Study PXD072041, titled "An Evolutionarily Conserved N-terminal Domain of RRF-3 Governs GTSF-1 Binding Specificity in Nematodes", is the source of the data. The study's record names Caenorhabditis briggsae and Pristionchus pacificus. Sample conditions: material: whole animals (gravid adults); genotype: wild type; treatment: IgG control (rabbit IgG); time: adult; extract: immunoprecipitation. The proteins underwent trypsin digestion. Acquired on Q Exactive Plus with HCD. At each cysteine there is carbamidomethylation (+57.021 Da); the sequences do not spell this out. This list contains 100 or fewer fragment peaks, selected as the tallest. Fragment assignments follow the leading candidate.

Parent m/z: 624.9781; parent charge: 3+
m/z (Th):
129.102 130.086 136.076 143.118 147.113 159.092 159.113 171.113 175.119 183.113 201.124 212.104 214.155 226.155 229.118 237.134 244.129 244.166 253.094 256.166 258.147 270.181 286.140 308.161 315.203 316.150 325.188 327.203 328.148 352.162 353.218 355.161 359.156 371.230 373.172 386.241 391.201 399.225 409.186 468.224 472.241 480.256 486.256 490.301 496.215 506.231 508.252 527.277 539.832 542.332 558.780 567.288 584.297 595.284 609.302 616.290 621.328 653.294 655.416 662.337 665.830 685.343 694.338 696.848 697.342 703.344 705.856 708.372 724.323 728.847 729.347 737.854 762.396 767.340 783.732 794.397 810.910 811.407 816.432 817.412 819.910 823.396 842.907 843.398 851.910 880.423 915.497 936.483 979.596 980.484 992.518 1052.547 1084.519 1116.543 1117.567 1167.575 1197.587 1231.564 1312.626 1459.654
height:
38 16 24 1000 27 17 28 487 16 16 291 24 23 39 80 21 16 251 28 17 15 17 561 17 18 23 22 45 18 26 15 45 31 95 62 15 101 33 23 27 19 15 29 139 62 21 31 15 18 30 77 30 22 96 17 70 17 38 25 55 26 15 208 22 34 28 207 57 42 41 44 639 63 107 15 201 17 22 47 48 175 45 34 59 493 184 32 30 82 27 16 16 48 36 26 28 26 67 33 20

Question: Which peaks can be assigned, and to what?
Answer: {"y(1)": 147.113, "y(2)": 244.166, "y(3)": 391.201, "y(4)": 506.231, "y(5)": 653.294, "y(6)": 767.340, "y(7)": 880.423, "y(9)": 1116.543, "y(9)²⁺": 558.780, "y(10)²⁺": 616.290, "y(11)²⁺": 665.830, "y(12)²⁺": 694.338, "y(13)²⁺": 737.854, "y(14)²⁺": 794.397, "y(15)²⁺": 851.910, "b(2)": 171.113, "b(3)": 286.140, "b(4)": 399.225, "b(5)": 486.256, "y(1)-H2O": 129.102, "y(1)-NH3": 130.086, "y(2)-H2O": 226.155, "y(3)-CH4SO": 327.203, "y(6)-CH4SO": 703.344, "y(8)-CH4SO": 915.497, "y(9)-CH4SO": 1052.547, "y(10)-CH4SO": 1167.575, "y(10)-CH4SO²⁺": 584.297, "y(11)-H2O": 1312.626, "y(12)-CH4SO²⁺": 662.337, "y(13)-CH4SO²⁺": 705.856, "y(13)-H2O²⁺": 728.847, "y(13)-NH3²⁺": 729.347, "y(14)-CH4SO²⁺": 762.396, "y(15)-CH4SO²⁺": 819.910, "y(15)-H2O²⁺": 842.907, "y(15)-NH3²⁺": 843.398, "a(2)": 143.118, "a(3)": 258.147, "a(4)": 371.230, "int(IS-H2O)": 183.113, "int(IS)": 201.124, "int(LD)": 229.118, "int(HV)": 237.134, "int(SGV)": 244.129, "int(DH)": 253.094, "int(DIS)": 316.150, "int(VDH)": 352.162, "int(SGVD)": 359.156, "int(DISG)": 373.172, "int(GVDH)": 409.186}

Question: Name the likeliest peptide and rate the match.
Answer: GLDISGVDHVINFDM[Oxidation]PK
Assignment confidence: firm